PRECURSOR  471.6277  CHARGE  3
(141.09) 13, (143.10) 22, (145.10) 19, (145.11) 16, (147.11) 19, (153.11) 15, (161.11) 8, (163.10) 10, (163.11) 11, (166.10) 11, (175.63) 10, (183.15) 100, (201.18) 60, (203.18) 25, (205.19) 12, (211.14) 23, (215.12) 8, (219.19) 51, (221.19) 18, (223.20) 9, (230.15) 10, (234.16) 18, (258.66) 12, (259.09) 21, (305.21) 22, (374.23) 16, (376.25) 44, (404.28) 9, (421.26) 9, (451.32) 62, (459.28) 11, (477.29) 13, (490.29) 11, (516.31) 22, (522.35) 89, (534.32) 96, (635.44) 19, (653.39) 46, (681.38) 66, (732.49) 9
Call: (+304.21)-ATGFPIAK(+304.21) - confident
Elemental formula: C52[13C]14H109N15[15N]2O16 | Calculated monoisotopic mass: 1411.8649 Da | Precursor error: -2.5 ppm | Matched intensity: 58% | Bond coverage: 7 of 7 | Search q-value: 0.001 | Protein's organism: Microcystis aeruginosa
Peak annotations:
451.32 y1
522.35 y2
635.44 y3
732.49 y4
376.25 b1
477.29 b2
534.32 b3
681.38 b4
459.28 b2-H2O
516.31 b3-H2O
653.39 a4
183.15 int PI-CO
211.14 int PI
305.21 whole tag

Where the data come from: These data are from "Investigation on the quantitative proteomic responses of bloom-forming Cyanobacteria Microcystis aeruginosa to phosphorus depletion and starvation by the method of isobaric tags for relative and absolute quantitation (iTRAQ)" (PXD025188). The sample under study is from Microcystis aeruginosa. Cells ground in liquid nitrogen, TCA/acetone precipitation, SDT lysis, FASP trypsin digestion, 8-plex iTRAQ labelling, pooled, SCX fractionation into 15 fractions, C18 nanoLC-MS/MS (60 min) on Q Exactive, positive mode, top-10 HCD. Recorded for this sample: strain: FACHB-905; material: cells; medium: BG-11 with varied phosphorus; time: 7 days; mixed conditions: phosphorus 5.4 mg/L (2 replicates), 0.054 mg/L (3 replicates), 0 mg/L (3 replicates); fraction: SCX fraction 6. Proteins were proteolysed with trypsin. Fragmentation: HCD; instrument: Q Exactive HF.